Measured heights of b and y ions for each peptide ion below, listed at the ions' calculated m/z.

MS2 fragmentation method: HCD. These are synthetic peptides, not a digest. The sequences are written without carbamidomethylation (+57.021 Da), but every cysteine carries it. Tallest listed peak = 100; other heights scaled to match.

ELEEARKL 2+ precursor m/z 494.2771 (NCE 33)
132.1019	3	y1
243.1339	16	b2
260.1969	10	y2
308.6925	5	y5++
372.1765	3	b3
373.2138	10	y6++
416.2980	9	y3
428.7298	13	b7++
429.7558	13	y7++
487.3351	42	y4
616.3777	52	y5
745.4203	100	y6
856.4523	6	b7
858.5043	9	y7

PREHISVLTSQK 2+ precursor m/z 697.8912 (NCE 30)
147.1128	57	y1
275.1714	14	y2
362.2034	68	y3
410.2272	52	b7++
463.2511	65	y4
466.7693	48	b8++
517.2931	15	b9++
520.2626	19	b4
560.8091	17	b10++
576.3351	42	y5
624.8384	56	b11++
633.3467	56	b5
762.4356	24	y7
819.4471	48	b7
932.5312	100	b8
1033.5789	48	b9
1120.6110	18	b10
1248.6696	27	b11

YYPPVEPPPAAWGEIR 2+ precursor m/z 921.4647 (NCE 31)
175.1190	2	y1
288.2030	7	y2
327.1339	6	b2
450.2403	1	y8++
474.2671	2	y4
498.7667	10	y9++
547.2931	20	y10++
660.3464	2	y5
709.8750	4	y13++
731.3835	2	y6
749.3505	4	b6
758.4014	100	y14++
899.4734	6	y8
996.5261	13	y9
1093.5789	73	y10
1222.6215	10	y11
1321.6899	4	y12
1418.7427	13	y13
1515.7954	3	y14

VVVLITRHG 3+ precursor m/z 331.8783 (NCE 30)
199.1441	31	b2
213.0982	17	y2
292.1692	10	y5++
298.2125	2	b3
348.7112	18	y6++
369.1993	6	y3
398.2454	4	y7++
470.2470	61	y4
583.3311	100	y5
696.4152	80	y6
795.4835	7	y7

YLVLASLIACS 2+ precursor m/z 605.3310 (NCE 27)
106.0499	30	y1
266.0805	100	y2
277.1547	66	b2
337.1176	44	y3
376.2231	31	b3
647.3763	17	b6
760.4603	42	b7
873.5444	20	b8

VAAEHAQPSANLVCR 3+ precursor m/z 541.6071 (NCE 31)
171.1128	33	b2
175.1190	11	y1
274.1547	3	y4++
335.1496	29	y2
354.1772	10	b7++
402.7036	3	b8++
434.2180	83	y3
446.2196	11	b9++
458.7371	44	y8++
508.2514	9	b5
538.7596	7	b11++
547.3021	41	y4
579.2885	22	b6
595.3016	11	b12++
626.8144	22	y11++
661.3450	85	y5
691.3357	3	y12++
707.3471	84	b7
726.8542	60	y13++
732.3821	64	y6
762.3728	75	y14++
819.4141	33	y7
891.4319	3	b9
916.4669	100	y8
962.4690	12	b10
1044.5255	16	y9
1076.5120	15	b11
1115.5626	14	y10

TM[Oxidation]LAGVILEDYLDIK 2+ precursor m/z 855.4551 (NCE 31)
147.1128	10	y1
249.0903	100	b2
260.1969	16	y2
362.1744	58	b3
375.2238	15	y3
433.2115	16	b4
488.3079	7	y4
490.2330	8	b5
561.3080	13	y9++
589.3014	17	b6
651.3712	19	y5
702.3855	7	b7
766.3981	15	y6
815.4695	2	b8
895.4407	19	y7
1008.5248	39	y8
1121.6089	59	y9
1220.6772	12	y10
1277.6987	52	y11
1348.7358	33	y12
1461.8199	26	y13

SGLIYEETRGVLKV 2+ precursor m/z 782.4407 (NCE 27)
246.1812	57	y2
258.1448	100	b3
359.2653	29	y3
371.2289	43	b4
597.3299	29	y10++
653.8719	43	y11++
772.5040	14	y7
901.5466	14	y8
1030.5891	43	y9
1193.6525	86	y10
1205.6161	43	b11
1306.7366	14	y11
1318.7002	71	b12

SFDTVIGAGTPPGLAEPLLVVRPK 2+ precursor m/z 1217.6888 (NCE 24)
244.1656	3	y2
350.1347	3	b3
400.2667	10	y3
451.1823	8	b4
499.3351	7	y4
550.2507	22	b5
598.4035	10	y5
663.3348	15	b6
711.4875	4	y6
720.3563	6	b7
743.4612	39	y14++
791.3934	17	b8
793.9850	1	y15++
822.4958	2	y16++
848.4149	10	b9
858.0143	5	y17++
886.5251	18	y18++
921.6244	17	y8
943.0671	13	y19++
949.4625	39	b10
992.6013	2	y20++
1043.1251	11	y21++
1046.5153	2	b11
1050.6670	6	y9
1096.1097	2	b22++
1100.6387	2	y22++
1121.7041	7	y10
1291.8097	2	y12
1313.6736	2	b14
1384.7107	1	b15
1388.8624	8	y13
1485.9152	100	y14
1513.7533	4	b16
1586.9629	8	y15
1643.9843	18	y16
1715.0214	3	y17
1772.0428	14	y18
1836.9742	1	b19
1885.1270	5	y19

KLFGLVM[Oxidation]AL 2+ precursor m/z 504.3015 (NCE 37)
132.1019	44	y1
203.1390	30	y2
242.1863	7	b2
350.1744	14	y3
389.2547	14	b3
446.2762	6	b4
449.2428	2	y4
559.3602	54	b5
658.4286	100	b6
805.4641	13	b7
876.5012	4	b8

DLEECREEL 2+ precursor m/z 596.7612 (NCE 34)
132.1019	16	y1
229.1183	54	b2
358.1609	11	b3
546.2882	14	y4
706.3188	54	y5
803.3352	3	b6
835.3615	76	y6
932.3778	5	b7
964.4041	100	y7
1061.4204	8	b8

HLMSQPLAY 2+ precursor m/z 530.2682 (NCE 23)
182.0812	57	y1
251.1503	3	b2
253.1183	56	y2
299.1443	6	b5++
347.6707	100	b6++
382.1907	2	b3
404.2127	88	b7++
439.7313	60	b8++
463.2551	24	y4
469.2228	1	b4
597.2814	85	b5
694.3341	2	b6
807.4182	73	b7
878.4553	65	b8